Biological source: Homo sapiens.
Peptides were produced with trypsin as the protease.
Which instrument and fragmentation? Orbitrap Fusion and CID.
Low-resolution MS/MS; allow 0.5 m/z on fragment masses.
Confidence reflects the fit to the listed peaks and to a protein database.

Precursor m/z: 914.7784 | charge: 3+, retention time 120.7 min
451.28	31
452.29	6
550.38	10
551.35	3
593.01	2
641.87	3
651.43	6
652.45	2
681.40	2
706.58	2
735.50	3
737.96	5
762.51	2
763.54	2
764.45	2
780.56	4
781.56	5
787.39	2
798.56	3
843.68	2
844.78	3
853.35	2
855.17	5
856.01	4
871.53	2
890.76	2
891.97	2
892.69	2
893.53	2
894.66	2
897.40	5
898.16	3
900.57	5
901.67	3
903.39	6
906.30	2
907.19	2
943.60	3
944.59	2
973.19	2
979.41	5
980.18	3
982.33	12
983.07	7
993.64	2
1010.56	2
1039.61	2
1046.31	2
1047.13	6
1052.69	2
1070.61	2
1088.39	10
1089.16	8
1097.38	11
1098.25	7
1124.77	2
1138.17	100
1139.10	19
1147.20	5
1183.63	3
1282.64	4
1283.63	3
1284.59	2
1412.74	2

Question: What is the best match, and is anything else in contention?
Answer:
- (tmtpro)-DSSSQENMVEDC(cam)LYETVK(tmtpro) | 99%

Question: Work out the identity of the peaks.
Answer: 451.28 [y(1)]; 452.29 [y(1) isotope]; 550.38 [y(2)]; 551.35 [y(2) isotope]; 641.87 [b(9) 2+]; 651.43 [y(3)]; 652.45 [y(3) isotope]; 762.51 [y(4)-H2O]; 900.57 [b(13) 2+]; 943.60 [y(5)]; 944.59 [y(5) isotope]; 982.33 [b(14) 2+]; 1088.39 [b(16)-H2O 2+ or b(16)-NH3 2+]; 1097.38 [b(16) 2+]; 1183.63 [b(8)]; 1282.64 [b(9)]; 1283.63 [b(9) isotope]

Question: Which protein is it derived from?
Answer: Phosphoprotein associated with glycosphingolipid-enriched microdomains 1 (PAG1, Q9NWQ8), residues 168 to 185.

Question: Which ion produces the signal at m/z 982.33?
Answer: Peak at m/z 982.33, assigned b(14) 2+: the first 14 residues (DSSSQENMVEDCLY), charge 2+.

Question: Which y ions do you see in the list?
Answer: y1, y2, y3 and y5.

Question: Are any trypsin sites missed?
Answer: Zero missed sites.